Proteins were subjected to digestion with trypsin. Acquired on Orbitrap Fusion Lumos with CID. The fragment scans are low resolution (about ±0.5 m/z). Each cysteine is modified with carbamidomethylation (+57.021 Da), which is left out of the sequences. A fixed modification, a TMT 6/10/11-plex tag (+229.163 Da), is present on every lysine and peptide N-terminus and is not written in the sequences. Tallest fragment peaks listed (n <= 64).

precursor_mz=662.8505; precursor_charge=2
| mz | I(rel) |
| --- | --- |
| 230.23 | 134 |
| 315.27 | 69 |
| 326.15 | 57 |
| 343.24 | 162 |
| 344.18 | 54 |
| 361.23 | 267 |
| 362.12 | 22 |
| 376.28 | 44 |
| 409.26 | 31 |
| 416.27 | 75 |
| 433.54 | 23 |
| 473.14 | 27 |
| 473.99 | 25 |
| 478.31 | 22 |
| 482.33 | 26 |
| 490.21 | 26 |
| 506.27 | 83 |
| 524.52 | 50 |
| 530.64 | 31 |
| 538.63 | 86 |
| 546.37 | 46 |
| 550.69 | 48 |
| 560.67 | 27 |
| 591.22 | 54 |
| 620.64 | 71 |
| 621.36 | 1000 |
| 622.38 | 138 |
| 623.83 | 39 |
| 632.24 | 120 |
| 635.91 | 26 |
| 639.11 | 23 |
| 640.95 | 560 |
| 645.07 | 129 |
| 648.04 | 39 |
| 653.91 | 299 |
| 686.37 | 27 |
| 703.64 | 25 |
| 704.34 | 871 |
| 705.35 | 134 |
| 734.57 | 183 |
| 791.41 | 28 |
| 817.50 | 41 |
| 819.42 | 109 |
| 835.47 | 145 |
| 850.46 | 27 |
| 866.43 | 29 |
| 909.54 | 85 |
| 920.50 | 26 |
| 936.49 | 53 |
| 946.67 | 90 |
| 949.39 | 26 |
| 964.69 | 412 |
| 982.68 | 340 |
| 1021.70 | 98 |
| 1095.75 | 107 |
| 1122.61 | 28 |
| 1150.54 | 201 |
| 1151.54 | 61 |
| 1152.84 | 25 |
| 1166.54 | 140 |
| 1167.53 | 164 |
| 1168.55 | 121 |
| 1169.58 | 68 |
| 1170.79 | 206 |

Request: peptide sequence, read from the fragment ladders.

Neutral mass 1323.686 Da (precursor m/z 662.8505, 2+).

Stepping through the y ions from the C-terminus, beginning from water plus a proton (19.018):
y? 361.23: +342.21 = a gap consistent with R + W
y? 490.21: +128.98 = E
y? 591.22: +101.01 = T
y? 704.34: +113.12 = L/I
y? 819.42: +115.08 = D
y? 982.68: +163.26 = Y
From the last y ion to the whole peptide (MH+): 342.01 = L/I with the terminal +229.16

The b ladder begins at 1.007 (a proton) and is read from the N-terminus:
b1 343.24: +342.23 = L/I with the terminal +229.16
b2 506.27: +163.03 = Y
b3 621.36: +115.09 = D
b4 734.57: +113.21 = L/I
b5 835.47: +100.90 = T
b6 964.69: +129.22 = E
b7 1021.70: +57.01 = G
b8 1150.54: +128.84 = E
Remainder from the last b ion to MH+ minus water: 156.14 = R

The spectrum matches LYDITEGER, whose calculated mass is 1323.687 Da. These steps cannot tell L from I.

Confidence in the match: 99%
Assignments: 361.23 (y3 +GER) | 490.21 (y4 +E) | 591.22 (y5 +T) | 704.34 (y6 +I) | 819.42 (y7 +D) | 982.68 (y8 +Y) | 343.24 (b1 +L) | 506.27 (b2 +Y) | 621.36 (b3 +D) | 734.57 (b4 +I) | 835.47 (b5 +T) | 964.69 (b6 +E) | 1021.70 (b7 +G) | 1150.54 (b8 +E) | 473.14 (y4-NH3) | 686.37 (y6-H2O) | 817.50 (b5-H2O) | 315.27 (a1) | 478.31 (a2) | 1122.61 (a8) | 653.91 (prec-H2O^2+) | 362.12 (y3 13C) | 622.38 (b3 13C) | 705.35 (y6 13C) | 1151.54 (b8 13C)